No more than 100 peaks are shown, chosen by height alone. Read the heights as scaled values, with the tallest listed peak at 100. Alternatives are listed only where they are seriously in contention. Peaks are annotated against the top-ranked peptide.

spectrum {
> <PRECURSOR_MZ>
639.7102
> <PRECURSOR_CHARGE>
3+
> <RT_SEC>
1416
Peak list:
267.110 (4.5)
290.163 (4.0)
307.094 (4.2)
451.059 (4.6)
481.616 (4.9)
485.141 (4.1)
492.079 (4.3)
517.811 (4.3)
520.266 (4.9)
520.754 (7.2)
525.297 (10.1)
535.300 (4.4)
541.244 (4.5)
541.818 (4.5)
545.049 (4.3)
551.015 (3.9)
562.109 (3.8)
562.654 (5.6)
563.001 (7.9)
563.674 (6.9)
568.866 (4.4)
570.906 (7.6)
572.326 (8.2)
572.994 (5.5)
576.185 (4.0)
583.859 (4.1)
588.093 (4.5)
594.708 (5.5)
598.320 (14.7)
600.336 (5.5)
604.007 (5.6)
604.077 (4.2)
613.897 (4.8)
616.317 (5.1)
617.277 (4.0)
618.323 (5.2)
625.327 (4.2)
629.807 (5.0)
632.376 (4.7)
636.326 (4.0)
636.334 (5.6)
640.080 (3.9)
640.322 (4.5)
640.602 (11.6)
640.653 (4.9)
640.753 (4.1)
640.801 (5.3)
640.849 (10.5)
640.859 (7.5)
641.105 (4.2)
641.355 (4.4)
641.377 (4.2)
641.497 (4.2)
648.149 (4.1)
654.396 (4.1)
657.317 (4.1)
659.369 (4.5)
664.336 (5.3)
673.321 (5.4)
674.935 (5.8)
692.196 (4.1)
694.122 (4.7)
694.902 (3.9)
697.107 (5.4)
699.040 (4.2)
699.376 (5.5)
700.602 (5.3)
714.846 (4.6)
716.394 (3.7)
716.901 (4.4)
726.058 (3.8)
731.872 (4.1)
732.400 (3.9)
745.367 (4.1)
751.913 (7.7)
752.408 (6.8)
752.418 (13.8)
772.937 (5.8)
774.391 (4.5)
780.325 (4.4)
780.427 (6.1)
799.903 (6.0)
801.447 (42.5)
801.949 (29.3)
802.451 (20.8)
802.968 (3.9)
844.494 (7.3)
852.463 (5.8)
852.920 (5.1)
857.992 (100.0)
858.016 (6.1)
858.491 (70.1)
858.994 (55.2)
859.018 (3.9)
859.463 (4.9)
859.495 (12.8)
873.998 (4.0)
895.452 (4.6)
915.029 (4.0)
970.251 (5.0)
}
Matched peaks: 290.163 -> b(3)-H2O, 664.336 -> b(6), 694.902 -> b(12)++, 751.913 -> b(14)++, 752.418 -> b(14)++ 13C, 774.391 -> b(7)-H2O, 801.447 -> b(15)++, 801.949 -> b(15)++ 13C, 802.451 -> b(15)++ 13C2, 857.992 -> b(16)++, 858.491 -> b(16)++ 13C, 858.994 -> b(16)++ 13C2, 859.495 -> b(16)++ 13C3, 873.998 -> y(16)++
Best hit: GIHEQVQKARLQGGVLLA (high, 90%)
Mods: none | Elemental formula: C84H145N27O24 | Calculated mass: 1916.0956 Da | Explained intensity: 45% | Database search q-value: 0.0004 | Source protein: Lysosomal acid phosphatase (Acp2, P24638) | Organism: Mus musculus | Precursor neutral mass: 1916.109 Da

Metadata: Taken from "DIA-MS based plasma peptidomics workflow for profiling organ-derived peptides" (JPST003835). This sample is of Mus musculus origin. The sample: material: liver; extract: endogenous peptide extract. The samples were not digested with a protease. The instrument used was timsTOF HT.